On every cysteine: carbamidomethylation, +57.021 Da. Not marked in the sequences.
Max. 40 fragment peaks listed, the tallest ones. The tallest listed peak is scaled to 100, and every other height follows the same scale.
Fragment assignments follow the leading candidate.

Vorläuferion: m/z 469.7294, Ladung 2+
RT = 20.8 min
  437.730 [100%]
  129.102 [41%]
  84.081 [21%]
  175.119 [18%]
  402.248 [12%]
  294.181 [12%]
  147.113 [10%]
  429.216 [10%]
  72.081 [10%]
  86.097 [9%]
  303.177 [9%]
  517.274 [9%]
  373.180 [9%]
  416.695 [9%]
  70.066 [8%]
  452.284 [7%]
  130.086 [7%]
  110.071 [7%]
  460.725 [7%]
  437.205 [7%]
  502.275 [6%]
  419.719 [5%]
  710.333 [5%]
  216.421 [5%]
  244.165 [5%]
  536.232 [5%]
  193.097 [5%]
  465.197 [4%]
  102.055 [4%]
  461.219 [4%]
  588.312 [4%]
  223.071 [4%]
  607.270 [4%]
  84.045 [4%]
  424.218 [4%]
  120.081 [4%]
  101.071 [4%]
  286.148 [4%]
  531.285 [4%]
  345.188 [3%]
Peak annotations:
| m/z | ion |
|---|---|
| 175.119 | y1 +R |
| 373.180 | b3 +RTD |
| 502.275 | y4-CH4SO |
| 345.188 | a3 |
| 437.730 | p-CH4SO^2 |
| 460.725 | p-H2O^2 |
| 461.219 | p-NH3^2 |
| 70.066 | P immonium |
| 120.081 | F immonium |
Candidate: RTDM[+15.9949]PFR
Confidence in the match: more likely than not
Precursor neutral mass: 937.444 Da

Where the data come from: Sample: Mus musculus. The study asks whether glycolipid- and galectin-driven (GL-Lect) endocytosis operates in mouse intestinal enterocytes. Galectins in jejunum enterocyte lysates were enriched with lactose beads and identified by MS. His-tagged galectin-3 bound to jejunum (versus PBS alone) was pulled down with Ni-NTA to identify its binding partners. Sample conditions: strain: C57BL/6; material: jejunum enterocytes. Enzyme used for proteolysis: trypsin. Peptides were fragmented with HCD.